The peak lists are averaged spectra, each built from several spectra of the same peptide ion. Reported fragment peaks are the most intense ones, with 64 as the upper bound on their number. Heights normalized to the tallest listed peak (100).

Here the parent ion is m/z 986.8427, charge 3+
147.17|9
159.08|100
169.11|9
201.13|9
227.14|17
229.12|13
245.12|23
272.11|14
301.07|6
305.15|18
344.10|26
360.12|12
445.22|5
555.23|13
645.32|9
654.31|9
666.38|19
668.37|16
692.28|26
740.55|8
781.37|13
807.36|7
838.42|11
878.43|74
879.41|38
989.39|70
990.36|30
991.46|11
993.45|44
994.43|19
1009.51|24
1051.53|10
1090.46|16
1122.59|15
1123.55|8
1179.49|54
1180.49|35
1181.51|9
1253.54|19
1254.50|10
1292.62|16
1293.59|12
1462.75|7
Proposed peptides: {"VIGEPVVSGLVLDDSWLWDPDFTIASK": "high"}
Modifications: none
Calculated monoisotopic mass: 2957.5062 Da
Explained intensity: 51%
Order not fixed by the main ion series: V1-G9, L10-W16, P20-D21, F22-I24, A25-S26
Assigned peaks:
147.17 y1
305.15 y3
666.38 y6
878.43 y8
993.45 y9
1179.49 y10
1292.62 y11
838.42 b9
1462.75 b15-H2O
781.37 y7 or b8
159.08 imm W
879.41 y8 iso1
994.43 y9 iso1
1180.49 y10 iso1
1293.59 y11 iso1

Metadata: Sample from Zea mays. The data were collected using HCD fragmentation. MS2 resolution: low (0.5 m/z tolerance).